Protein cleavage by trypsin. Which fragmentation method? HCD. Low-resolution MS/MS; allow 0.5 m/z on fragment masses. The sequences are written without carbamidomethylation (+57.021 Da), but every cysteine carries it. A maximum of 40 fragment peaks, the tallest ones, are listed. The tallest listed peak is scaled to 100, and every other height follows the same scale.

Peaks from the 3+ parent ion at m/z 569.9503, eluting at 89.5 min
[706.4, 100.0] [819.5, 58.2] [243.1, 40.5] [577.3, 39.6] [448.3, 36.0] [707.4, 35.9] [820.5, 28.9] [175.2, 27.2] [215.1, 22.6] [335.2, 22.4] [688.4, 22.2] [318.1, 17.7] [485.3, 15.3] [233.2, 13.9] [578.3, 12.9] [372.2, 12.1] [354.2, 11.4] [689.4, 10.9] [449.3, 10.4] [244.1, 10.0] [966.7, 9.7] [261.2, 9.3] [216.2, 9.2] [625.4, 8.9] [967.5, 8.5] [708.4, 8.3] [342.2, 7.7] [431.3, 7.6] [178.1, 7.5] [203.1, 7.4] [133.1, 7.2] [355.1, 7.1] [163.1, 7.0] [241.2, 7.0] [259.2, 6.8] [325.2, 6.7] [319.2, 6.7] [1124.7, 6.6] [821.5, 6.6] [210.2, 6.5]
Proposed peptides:
1) LENQVSAFLEEICR, 0.99
Modified residues: only the fixed ones
Mass error: -0.4 ppm
Backbone bonds with an ion: 10 of 13
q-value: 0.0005
Order not fixed by the main ion series: L1-E2, N3-Q4, S6-A7
Ions assigned: 175.2 y1; 215.1 a2; 243.1 b2; 318.1 y2-NH3; 335.2 y2; 372.2 b7++; 431.3 y3-NH3; 448.3 y3; 449.3 y3 iso1; 485.3 b4; 577.3 y4; 578.3 y4 iso1; 688.4 y5-H2O; 706.4 y5; 707.4 y5 iso1; 819.5 y6; 820.5 y6 iso1; 966.7 y7; 1124.7 y9